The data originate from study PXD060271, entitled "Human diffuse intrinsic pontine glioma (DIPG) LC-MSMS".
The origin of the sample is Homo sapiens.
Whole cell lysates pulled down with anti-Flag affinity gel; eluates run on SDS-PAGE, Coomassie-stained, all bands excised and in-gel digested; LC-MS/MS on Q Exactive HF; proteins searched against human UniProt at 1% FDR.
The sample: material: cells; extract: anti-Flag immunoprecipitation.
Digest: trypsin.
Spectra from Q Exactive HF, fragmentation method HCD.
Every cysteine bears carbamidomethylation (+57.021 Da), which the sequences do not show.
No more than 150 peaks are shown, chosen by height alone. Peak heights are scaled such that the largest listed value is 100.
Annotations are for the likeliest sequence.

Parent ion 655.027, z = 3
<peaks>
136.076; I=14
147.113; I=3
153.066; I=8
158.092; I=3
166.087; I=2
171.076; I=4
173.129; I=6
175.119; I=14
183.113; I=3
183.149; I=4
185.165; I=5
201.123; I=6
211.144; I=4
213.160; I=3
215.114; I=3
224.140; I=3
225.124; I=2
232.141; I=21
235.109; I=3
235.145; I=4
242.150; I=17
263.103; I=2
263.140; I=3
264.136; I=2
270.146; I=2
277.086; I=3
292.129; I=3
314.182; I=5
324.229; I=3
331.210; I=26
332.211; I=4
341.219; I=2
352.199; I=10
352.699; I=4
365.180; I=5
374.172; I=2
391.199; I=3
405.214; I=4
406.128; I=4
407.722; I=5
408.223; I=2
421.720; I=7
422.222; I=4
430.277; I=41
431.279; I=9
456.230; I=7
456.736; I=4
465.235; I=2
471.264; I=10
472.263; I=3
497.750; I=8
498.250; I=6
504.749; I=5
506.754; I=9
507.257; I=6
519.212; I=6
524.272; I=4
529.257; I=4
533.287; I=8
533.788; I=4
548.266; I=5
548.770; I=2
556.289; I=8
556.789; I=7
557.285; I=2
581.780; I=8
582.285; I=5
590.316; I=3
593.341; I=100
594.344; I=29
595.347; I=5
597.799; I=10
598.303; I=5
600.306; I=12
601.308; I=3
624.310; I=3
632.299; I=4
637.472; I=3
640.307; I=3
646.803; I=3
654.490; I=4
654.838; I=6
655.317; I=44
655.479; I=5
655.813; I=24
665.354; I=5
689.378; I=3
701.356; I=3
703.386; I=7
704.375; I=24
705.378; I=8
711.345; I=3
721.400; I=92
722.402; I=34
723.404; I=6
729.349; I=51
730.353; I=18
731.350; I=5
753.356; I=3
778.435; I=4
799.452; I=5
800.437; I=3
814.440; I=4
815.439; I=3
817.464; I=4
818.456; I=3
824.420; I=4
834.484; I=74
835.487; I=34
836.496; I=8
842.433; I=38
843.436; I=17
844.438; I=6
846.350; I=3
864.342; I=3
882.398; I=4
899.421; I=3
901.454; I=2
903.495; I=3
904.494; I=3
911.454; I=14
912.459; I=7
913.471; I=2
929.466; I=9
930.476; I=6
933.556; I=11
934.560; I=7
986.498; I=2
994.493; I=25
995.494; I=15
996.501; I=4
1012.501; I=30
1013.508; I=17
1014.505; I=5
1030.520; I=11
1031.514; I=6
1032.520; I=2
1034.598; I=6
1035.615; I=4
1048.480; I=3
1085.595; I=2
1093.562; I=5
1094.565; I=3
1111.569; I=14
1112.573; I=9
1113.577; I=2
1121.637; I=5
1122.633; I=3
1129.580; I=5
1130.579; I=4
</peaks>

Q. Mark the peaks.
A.
593.34: y5
721.40: y6
834.48: y7
729.35: b6
430.28: y4
842.43: b7
835.49: y7 isotope
722.40: y6 isotope
1012.50: b9-H2O
594.34: y5 isotope
331.21: y3
704.38: y6-NH3
232.14: y2
730.35: b6 isotope
1013.51: b9-H2O isotope
843.44: b7 isotope
242.15: LQ internal
911.45: b8-H2O
1111.57: b10-H2O
136.08: Y immonium
175.12: y1
600.31: b5
1030.52: b9
933.56: y8
471.26: b4
929.47: b8
1112.57: b10-H2O isotope
431.28: y4 isotope
836.50: y7 2nd isotope
705.38: y6-NH3 isotope
934.56: y8 isotope
912.46: b8-H2O isotope
173.13: IS-CO internal
930.48: b8 isotope
201.12: IS internal
519.21: LM(ox)EE internal
1034.60: y9
844.44: b7 2nd isotope
1031.51: b9 isotope
723.40: y6 2nd isotope
1129.58: b10
731.35: b6 2nd isotope
1121.64: y10
595.35: y5 2nd isotope
1014.51: b9-H2O 2nd isotope
314.18: y3-NH3
665.35: b6-CH4SO
185.17: VL-CO internal
211.14: b2
817.46: y7-NH3
183.15: a2
778.44: b7-CH4SO
814.44: a7
824.42: b7-H2O
235.15: YV-CO internal
332.21: y3 isotope
405.21: LQY internal
406.13: M(ox)EE internal
1130.58: b10 isotope
1122.63: y10 isotope
215.11: y2-NH3
158.09: y1-NH3
213.16: VL internal
263.14: YV internal
711.35: b6-H2O
183.11: IS-H2O internal
601.31: b5 isotope
472.26: b4 isotope
701.36: a6
292.13: QY internal
277.09: M(ox)E internal
391.20: QYV internal
324.23: b3
815.44: a7 isotope
1113.58: b10-H2O 2nd isotope
264.14: QY-CO internal
1032.52: b9 2nd isotope
341.22: VLQ internal

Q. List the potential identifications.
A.
* PLLM(ox)EEISTVLQYVVGR (99%)

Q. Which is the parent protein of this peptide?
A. Nuclear pore complex protein Nup205 (NUP205, Q92621), residues 1253 to 1269.

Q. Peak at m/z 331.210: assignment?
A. m/z 331.210 = y3; the last 3 residues (VGR), charge 1+.

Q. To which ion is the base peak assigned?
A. That peak, m/z 593.341, is y5: the last 5 residues (YVVGR), charge 1+.

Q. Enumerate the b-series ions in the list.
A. b2, b3, b4, b5, b6, b7, b8, b9 and b10.